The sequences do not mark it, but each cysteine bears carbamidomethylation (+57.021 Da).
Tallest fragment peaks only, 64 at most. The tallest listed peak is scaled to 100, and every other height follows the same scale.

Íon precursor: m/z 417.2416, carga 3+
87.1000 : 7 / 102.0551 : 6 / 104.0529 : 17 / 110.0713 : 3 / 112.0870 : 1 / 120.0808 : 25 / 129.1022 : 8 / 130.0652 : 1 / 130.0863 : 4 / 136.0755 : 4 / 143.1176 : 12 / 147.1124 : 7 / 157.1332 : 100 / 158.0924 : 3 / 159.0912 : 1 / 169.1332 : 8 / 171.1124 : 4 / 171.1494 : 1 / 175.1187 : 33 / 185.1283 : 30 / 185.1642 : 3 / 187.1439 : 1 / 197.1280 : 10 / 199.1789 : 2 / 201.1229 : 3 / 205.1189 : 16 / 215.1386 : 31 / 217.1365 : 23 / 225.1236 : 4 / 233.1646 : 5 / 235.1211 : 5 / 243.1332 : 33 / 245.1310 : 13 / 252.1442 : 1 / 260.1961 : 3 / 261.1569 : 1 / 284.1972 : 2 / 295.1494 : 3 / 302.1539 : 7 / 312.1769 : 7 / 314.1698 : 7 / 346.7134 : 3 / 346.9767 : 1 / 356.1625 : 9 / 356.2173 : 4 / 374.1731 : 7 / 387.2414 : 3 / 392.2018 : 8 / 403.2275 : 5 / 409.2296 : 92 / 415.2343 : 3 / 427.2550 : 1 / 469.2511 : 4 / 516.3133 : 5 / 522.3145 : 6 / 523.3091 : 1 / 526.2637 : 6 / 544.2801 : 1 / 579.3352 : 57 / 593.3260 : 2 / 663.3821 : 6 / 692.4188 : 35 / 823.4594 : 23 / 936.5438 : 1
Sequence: ALELMLGIPHR
Probability: 99%
PTMs: none; Elemental formula: C56H96N16O14S; Theoretical neutral mass: 1248.7013 Da; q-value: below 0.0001
Assigned peaks: 175.1187 y1 | 312.1769 y2 | 409.2296 y3 | 205.1189 y3^2+ | 522.3145 y4 | 579.3352 y5 | 692.4188 y6 | 346.7134 y6^2+ | 823.4594 y7 | 936.5438 y8 | 185.1283 b2 | 314.1698 b3 | 427.2550 b4 | 158.0924 y1-NH3 | 295.1494 y2-NH3 | 392.2018 y3-NH3 | 157.1332 a2 | 143.1176 internal-LG-CO | 171.1124 internal-LG | 215.1386 internal-LE-CO | 217.1365 internal-LM-CO | 225.1236 internal-LE-H2O | 243.1332 internal-LE | 245.1310 internal-LM | 284.1972 internal-LGI | 302.1539 internal-MLG | 356.1625 internal-ELM-H2O | 356.2173 internal-LEL | 374.1731 internal-ELM | 415.2343 internal-LMLG | 102.0551 Imm-E | 104.0529 Imm-M | 110.0713 Imm-H | 112.0870 Imm-R-NH3

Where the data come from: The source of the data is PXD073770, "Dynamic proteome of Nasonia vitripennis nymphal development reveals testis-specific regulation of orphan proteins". The sample comes from Nasonia vitripennis. Protease: trypsin. Data acquired on Q Exactive HF.